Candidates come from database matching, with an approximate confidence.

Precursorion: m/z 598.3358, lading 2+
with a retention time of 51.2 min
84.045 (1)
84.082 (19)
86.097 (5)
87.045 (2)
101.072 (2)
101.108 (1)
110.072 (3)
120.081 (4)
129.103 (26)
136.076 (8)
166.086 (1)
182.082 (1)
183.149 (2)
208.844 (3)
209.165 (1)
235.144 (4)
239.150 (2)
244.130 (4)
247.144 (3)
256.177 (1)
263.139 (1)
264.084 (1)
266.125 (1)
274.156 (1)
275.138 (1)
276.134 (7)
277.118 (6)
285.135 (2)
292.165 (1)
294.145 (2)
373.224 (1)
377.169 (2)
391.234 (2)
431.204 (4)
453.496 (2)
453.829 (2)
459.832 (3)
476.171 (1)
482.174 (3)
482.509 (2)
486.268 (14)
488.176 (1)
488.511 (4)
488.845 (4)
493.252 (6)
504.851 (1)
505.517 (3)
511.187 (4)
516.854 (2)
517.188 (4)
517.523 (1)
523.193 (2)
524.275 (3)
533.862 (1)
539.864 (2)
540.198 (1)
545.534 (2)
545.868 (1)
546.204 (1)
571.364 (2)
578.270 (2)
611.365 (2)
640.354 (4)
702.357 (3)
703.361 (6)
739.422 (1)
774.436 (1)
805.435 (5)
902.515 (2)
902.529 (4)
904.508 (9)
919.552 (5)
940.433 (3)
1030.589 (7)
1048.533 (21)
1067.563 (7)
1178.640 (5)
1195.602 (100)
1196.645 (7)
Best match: KYVKVFHQF
Conf.: very high
Chemical formula: C60H86N14O12
Monoisotopic mass: 1194.6550 Da
Mass error: +1.7 ppm
Intensity explained: 25%
Bonds covered: 7 of 8
Species: Homo sapiens
Order not fixed by the main ion series: K4-V5
Explained peaks: {"84.045": "immonium Q-NH3", "84.082": "immonium K-NH3", "101.072": "immonium Q", "101.108": "a1", "110.072": "immonium H", "120.081": "immonium F", "136.076": "immonium Y", "166.086": "y1", "274.156": "b2-H2O", "275.138": "b2-NH3", "276.134": "y2-H2O", "277.118": "y2-NH3", "292.165": "b2", "294.145": "y2", "373.224": "b3-H2O", "391.234": "b3", "431.204": "y3", "578.270": "y4", "805.435": "y6", "902.529": "b7", "904.508": "y7", "1030.589": "b8", "1067.563": "y8"}

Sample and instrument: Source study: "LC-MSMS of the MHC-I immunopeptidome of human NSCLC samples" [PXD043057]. Organism: Homo sapiens. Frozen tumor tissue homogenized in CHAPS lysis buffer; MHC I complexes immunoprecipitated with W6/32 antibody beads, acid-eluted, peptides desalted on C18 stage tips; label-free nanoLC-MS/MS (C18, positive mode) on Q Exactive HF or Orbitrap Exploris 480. Experimental condition: material: lung tumor tissue; clinical group: non-small cell lung carcinoma; extract: MHC class I immunoprecipitation (W6/32), eluted peptides. The peptides under study were measured in the absence of a protease digestion step.